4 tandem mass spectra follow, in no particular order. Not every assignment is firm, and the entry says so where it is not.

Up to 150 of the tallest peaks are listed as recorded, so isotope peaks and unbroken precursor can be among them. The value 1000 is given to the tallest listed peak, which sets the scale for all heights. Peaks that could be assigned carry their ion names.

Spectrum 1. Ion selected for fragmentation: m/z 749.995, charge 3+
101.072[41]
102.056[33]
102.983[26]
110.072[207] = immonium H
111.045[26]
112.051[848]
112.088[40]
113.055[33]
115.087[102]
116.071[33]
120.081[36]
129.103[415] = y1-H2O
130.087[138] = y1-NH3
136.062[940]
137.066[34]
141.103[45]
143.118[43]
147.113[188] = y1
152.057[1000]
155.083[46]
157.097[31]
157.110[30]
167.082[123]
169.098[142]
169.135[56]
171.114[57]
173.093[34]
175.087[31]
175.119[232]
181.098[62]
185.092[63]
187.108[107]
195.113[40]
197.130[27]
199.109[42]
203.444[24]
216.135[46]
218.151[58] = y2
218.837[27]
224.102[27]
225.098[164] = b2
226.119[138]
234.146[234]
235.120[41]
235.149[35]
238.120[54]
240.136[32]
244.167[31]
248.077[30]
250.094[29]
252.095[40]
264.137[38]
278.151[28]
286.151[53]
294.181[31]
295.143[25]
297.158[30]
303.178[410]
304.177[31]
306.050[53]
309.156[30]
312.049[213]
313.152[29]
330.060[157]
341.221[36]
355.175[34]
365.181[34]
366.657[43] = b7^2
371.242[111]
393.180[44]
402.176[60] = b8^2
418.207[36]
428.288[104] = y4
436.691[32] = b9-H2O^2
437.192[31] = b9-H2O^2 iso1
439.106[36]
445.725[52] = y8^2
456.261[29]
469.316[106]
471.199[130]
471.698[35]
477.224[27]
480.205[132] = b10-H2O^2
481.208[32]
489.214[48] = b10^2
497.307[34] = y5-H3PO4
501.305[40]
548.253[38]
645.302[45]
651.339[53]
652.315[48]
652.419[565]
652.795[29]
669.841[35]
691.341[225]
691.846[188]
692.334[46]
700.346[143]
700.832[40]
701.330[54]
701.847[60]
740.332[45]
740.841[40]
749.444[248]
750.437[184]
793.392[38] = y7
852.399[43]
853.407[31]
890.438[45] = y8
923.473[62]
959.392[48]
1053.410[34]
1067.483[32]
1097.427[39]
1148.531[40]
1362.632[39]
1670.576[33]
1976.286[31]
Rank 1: HSPHASDASSVTT[+79.9663]PPTS[+79.9663]PIAK
Probability: 30%
Not ruled out: HSPHASDASSVT[+79.9663]TPPTS[+79.9663]PIAK, probability 20%; HSPHASDAS[+79.9663]SVTTPPTS[+79.9663]PIAK, probability 15%; HSPHASDASS[+79.9663]VTTPPTS[+79.9663]PIAK, probability 10%; anything else, probability 25%
The doubt is over which residue is modified.

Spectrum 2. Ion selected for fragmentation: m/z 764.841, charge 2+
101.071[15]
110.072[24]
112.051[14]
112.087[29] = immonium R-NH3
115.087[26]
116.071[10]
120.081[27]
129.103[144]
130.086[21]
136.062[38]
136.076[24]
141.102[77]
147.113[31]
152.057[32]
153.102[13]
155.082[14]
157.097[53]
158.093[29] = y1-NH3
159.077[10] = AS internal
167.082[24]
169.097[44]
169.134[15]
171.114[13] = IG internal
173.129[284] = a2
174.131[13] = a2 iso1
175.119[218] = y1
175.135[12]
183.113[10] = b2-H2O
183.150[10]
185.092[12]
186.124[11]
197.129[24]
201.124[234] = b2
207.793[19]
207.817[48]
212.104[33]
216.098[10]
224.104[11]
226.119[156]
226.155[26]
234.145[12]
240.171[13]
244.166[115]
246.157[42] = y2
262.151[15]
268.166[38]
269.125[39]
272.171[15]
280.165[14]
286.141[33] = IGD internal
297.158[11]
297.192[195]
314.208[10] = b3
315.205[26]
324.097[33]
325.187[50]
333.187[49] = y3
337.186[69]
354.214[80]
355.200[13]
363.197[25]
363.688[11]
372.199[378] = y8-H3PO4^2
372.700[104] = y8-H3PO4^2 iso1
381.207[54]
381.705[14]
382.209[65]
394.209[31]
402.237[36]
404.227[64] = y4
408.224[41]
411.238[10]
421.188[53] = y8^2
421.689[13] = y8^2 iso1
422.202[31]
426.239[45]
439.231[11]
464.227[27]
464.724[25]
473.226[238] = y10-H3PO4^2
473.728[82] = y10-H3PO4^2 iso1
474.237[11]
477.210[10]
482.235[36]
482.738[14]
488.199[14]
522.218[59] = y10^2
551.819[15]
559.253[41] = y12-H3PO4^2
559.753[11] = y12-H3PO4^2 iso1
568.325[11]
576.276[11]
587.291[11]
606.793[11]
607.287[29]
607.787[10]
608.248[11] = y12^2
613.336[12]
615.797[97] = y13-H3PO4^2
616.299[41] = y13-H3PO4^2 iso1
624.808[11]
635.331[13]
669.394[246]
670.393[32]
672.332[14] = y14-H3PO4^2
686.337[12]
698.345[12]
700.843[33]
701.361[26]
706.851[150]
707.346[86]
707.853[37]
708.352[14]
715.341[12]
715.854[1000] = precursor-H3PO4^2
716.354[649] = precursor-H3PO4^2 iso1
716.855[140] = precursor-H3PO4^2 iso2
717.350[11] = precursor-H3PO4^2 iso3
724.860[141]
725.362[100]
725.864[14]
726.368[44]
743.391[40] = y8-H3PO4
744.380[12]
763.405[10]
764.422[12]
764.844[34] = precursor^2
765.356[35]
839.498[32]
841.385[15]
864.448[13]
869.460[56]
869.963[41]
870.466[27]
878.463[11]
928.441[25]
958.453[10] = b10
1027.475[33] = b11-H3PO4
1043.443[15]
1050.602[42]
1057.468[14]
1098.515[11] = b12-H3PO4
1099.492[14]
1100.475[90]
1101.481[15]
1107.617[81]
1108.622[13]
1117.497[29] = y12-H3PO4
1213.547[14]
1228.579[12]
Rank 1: SLIGDSDGGRS[+79.9663]ASAR
Probability: 95%
Monoisotopic mass: 1527.6679 Da

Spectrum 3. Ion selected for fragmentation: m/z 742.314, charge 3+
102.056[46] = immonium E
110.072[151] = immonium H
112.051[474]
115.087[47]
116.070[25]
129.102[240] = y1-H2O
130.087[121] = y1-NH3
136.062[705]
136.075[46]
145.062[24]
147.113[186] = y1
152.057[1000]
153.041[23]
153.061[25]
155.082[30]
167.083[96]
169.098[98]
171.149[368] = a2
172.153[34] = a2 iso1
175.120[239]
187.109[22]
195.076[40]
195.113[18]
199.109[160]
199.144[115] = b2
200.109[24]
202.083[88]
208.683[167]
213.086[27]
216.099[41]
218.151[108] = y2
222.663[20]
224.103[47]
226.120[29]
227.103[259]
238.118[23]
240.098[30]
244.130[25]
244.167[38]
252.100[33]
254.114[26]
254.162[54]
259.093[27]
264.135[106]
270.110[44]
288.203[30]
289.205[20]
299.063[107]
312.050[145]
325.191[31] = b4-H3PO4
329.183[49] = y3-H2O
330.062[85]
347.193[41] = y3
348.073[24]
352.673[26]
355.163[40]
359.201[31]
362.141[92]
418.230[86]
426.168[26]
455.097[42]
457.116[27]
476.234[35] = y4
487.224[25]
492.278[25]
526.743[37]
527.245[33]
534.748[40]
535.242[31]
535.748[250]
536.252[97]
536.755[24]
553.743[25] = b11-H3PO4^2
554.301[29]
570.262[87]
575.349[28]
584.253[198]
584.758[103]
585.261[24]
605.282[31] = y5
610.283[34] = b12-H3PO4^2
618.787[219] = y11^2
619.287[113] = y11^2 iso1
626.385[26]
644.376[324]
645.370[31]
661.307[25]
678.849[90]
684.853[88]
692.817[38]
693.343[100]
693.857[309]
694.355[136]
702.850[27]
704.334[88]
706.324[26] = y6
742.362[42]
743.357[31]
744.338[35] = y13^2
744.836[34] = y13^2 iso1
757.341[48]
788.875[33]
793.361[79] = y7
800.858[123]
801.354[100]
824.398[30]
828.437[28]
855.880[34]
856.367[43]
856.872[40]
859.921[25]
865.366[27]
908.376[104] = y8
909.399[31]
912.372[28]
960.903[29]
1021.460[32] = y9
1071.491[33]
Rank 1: VVS[+79.9663]GDEAHNTNLDSTEEEAK
Probability: 65%
Not ruled out: VVSGDEAHNT[+79.9663]NLDSTEEEAK, probability 35%
The doubt is over which residue is modified.

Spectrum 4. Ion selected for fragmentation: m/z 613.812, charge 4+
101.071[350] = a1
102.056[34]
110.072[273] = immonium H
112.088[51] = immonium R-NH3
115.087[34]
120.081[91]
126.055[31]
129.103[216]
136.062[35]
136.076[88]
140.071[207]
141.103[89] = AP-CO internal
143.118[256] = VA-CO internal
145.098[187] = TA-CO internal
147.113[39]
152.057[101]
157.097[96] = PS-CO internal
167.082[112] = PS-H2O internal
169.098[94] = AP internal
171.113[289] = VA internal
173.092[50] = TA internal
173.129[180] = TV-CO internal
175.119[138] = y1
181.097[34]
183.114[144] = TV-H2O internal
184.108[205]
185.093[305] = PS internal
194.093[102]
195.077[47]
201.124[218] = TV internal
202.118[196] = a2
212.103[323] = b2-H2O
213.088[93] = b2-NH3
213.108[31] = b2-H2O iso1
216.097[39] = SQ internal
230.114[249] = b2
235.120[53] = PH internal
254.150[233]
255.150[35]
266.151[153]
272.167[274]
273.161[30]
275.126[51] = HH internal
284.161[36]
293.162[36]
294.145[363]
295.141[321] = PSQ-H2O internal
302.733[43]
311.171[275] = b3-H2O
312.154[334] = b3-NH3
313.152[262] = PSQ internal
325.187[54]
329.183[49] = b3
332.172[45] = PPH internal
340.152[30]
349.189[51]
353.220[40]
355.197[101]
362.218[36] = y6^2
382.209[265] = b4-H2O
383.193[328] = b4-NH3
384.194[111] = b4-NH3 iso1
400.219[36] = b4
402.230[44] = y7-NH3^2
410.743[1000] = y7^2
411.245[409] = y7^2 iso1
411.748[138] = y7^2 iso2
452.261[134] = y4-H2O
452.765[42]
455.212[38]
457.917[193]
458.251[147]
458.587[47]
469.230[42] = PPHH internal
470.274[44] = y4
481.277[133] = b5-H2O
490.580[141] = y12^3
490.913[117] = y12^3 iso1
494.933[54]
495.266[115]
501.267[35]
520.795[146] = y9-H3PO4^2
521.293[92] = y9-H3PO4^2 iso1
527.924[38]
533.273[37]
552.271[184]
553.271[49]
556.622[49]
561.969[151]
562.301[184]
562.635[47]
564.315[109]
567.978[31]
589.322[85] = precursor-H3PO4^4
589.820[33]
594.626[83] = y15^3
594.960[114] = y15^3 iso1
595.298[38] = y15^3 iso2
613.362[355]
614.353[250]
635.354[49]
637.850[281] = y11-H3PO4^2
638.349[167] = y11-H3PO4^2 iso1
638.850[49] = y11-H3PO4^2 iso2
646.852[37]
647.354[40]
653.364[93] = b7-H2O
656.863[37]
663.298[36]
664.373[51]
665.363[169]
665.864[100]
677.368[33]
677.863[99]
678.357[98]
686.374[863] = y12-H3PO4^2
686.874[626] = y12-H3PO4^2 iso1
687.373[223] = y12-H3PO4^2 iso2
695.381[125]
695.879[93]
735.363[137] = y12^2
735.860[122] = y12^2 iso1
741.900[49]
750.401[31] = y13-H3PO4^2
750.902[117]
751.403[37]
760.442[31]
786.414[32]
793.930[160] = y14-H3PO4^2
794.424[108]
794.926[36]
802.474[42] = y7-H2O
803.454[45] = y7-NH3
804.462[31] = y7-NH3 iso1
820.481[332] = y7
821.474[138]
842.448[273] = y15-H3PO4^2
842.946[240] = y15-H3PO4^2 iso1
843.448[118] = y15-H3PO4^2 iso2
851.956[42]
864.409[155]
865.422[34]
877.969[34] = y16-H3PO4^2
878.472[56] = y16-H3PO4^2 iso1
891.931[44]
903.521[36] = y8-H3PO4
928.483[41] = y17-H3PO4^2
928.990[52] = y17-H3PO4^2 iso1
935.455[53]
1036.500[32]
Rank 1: QTVAVTAPSQPPHHT[+79.9663]PPRPTPR
Probability: 99%
Monoisotopic mass: 2451.2172 Da

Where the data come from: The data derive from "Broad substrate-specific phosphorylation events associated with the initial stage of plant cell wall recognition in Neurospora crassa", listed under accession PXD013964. The sample analysed here came from Neurospora crassa. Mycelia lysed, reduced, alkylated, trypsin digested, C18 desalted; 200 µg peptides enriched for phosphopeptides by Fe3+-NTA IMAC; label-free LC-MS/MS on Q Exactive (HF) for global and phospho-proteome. The protease used was trypsin.